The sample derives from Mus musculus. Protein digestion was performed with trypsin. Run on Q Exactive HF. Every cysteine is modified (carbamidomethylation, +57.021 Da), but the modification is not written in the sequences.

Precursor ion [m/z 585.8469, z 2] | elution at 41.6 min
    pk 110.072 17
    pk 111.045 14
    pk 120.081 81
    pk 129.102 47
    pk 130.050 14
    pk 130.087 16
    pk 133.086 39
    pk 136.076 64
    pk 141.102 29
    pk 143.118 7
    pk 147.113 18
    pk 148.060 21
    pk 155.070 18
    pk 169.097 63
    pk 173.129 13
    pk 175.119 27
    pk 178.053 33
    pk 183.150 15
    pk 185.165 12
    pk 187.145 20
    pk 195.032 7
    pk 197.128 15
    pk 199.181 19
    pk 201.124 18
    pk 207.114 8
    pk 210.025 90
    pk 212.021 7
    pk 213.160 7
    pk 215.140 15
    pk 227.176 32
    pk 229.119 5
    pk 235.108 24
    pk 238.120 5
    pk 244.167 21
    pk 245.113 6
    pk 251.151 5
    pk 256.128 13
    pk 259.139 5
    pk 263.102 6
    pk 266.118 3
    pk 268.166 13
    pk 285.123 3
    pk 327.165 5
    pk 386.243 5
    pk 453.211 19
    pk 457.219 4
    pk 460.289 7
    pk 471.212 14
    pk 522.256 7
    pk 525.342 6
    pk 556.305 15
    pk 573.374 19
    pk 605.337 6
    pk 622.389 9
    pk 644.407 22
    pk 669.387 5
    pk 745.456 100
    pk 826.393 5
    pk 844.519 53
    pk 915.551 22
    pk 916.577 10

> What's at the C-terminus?
Arginine (R).

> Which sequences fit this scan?
ASPAVTALAITR - very high

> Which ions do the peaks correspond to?
y7 745.456 | y8 844.519 | y1 175.119 | y6 644.407 | y9 915.551 | y5 573.374 | b3 256.128 | int PAV 268.166 | y4 460.289 | b3-H2O 238.120 | b4 327.165 | y2-NH3 259.139